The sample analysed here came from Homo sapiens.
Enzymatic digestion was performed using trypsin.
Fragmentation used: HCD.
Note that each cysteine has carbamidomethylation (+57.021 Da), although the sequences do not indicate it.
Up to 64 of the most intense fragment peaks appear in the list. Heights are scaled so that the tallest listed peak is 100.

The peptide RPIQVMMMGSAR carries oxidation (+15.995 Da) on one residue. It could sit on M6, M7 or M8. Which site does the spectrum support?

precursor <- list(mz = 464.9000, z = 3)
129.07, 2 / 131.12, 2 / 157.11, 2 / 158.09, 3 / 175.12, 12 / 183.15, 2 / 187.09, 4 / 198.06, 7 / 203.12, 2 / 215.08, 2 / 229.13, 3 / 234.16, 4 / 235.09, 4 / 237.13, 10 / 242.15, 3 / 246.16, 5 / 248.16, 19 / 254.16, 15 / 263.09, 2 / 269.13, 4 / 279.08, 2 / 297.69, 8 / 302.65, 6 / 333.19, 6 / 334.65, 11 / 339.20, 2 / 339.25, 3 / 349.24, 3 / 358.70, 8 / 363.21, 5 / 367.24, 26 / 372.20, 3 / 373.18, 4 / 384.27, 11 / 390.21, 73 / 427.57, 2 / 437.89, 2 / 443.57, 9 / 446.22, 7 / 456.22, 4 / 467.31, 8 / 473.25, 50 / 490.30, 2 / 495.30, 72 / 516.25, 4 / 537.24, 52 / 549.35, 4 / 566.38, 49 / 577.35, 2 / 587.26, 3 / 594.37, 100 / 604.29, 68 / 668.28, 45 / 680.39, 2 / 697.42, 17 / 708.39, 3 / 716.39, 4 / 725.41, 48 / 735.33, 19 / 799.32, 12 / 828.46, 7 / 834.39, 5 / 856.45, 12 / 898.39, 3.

Ion evidence (y5 2+ at 269.13, y5 at 537.24 and b7 at 856.45) fits M8, not M7. There is a fit between y5 at 537.24, y6 at 668.28 and b6 at 725.41 and M8, and none between y5 at 537.24, y6 at 668.28 and b6 at 725.41 and M6. The residue carrying it is M8: RPIQVMMM(ox)GSAR.

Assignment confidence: very strong
What each peak is: 594.37 [b5], 390.21 [y4], 495.30 [b4], 604.29 [y6-CH4SO], 537.24 [y5], 473.25 [y5-CH4SO], 566.38 [a5], 725.41 [b6], 668.28 [y6], 367.24 [b3], 248.16 [b4 2+], 735.33 [y7-CH4SO], 697.42 [a6], 254.16 [b2], 175.12 [y1], 856.45 [b7], 799.32 [y7], 334.65 [y6 2+], 237.13 [y5-CH4SO 2+], 443.57 [precursor-CH4SO 3+], 297.69 [b5 2+], 467.31 [a4], 828.46 [a7], 333.19 [y3], 302.65 [y6-CH4SO 2+], 834.39 [y8-CH4SO], 363.21 [b6 2+], 246.16 [y2], 269.13 [y5 2+], 373.18 [y4-NH3], 235.09 [int MM-CO], 229.13 [y2-NH3], 158.09 [y1-NH3], 898.39 [y8], 708.39 [b6-NH3], 349.24 [b3-H2O], 339.25 [a3], 372.20 [y4-H2O], 242.15 [int IQ], 577.35 [b5-NH3], 157.11 [y1-H2O], 279.08 [int MM(ox)], 339.20 [int PIQ], 263.09 [int MM]